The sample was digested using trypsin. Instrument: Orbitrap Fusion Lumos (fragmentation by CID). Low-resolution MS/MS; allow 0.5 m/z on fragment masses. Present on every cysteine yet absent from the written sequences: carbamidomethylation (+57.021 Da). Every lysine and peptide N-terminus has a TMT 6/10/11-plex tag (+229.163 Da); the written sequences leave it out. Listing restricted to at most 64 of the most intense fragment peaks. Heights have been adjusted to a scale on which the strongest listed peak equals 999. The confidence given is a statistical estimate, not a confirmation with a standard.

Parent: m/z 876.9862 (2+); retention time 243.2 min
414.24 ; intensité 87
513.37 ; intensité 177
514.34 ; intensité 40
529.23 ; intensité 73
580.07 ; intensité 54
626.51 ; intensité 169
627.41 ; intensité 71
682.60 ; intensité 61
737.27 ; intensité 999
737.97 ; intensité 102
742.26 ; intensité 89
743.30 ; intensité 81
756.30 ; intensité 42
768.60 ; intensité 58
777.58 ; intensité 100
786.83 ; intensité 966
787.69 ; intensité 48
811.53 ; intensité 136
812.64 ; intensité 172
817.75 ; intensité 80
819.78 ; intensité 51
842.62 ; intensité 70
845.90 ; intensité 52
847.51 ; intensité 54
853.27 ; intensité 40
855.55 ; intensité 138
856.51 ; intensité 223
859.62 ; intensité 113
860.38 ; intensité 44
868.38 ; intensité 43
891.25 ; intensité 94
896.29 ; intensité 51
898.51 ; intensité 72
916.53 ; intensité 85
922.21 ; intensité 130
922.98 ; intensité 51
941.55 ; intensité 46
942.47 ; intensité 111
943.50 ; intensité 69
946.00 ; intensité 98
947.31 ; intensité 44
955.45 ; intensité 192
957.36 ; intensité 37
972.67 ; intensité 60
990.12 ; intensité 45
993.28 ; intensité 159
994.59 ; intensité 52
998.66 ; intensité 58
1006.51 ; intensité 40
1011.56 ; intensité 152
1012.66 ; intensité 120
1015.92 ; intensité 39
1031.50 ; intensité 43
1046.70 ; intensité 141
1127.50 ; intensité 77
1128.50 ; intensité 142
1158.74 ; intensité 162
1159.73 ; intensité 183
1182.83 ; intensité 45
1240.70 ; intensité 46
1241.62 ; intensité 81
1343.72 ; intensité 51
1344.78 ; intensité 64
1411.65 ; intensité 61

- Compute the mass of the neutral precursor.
  By the relation M = (m/z − 1.00728) × 2, M is 1751.958 Da.

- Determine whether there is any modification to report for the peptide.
  The answer is no.

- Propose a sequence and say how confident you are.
  IAVIGQSLFGQEVY 99%

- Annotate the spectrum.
  b2 = 414.24, b3 = 513.37, b3 iso1 = 514.34, b4 = 626.51, b4 iso1 = 627.41, y6 = 742.26, b6 = 811.53, y7 = 855.55, b7 = 898.51, y8 = 942.47, y8 iso1 = 943.50, b8-NH3 = 994.59, b8 = 1011.56, b8 iso1 = 1012.66, y10 = 1127.50, b9 = 1158.74, y11 = 1240.70, b11 = 1343.72